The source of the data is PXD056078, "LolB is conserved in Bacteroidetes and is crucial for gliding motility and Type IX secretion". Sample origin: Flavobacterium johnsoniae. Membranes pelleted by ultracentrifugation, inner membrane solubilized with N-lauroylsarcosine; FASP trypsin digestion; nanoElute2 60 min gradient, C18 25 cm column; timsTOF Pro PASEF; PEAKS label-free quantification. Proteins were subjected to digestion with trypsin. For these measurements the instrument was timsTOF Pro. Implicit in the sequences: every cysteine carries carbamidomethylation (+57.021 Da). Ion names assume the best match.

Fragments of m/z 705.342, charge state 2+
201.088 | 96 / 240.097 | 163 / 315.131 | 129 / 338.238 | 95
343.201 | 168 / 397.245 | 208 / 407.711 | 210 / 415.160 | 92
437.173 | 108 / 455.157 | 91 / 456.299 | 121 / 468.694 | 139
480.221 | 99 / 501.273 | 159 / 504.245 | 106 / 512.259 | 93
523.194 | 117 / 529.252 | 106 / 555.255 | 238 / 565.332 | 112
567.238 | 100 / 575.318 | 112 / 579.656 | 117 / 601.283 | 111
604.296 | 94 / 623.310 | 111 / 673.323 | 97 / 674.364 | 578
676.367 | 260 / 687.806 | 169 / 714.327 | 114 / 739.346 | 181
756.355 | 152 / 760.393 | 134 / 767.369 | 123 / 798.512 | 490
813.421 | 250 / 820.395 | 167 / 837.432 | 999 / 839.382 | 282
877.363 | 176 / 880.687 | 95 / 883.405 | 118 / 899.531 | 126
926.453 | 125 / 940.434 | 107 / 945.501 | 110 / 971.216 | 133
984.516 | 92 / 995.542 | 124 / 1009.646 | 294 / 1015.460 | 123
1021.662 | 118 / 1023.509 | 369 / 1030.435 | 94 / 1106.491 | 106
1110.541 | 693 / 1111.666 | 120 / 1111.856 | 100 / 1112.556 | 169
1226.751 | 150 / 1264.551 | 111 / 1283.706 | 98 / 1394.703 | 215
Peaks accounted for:
837.43 y6
1110.54 y8
674.36 y5
1023.51 y7
555.26 b5-18
820.40 y6-17
201.09 b2
512.26 y7^2
What it could be:
- EAVSWYWNNLK	confident
Mods: none; Molecular formula: C67H92N16O18; Monoisotopic mass: 1408.6776 Da; Matched intensity: 29%; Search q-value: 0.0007; Observed mass: 1408.669 Da; Order not shown by the fragments: E1-A2, W7-K11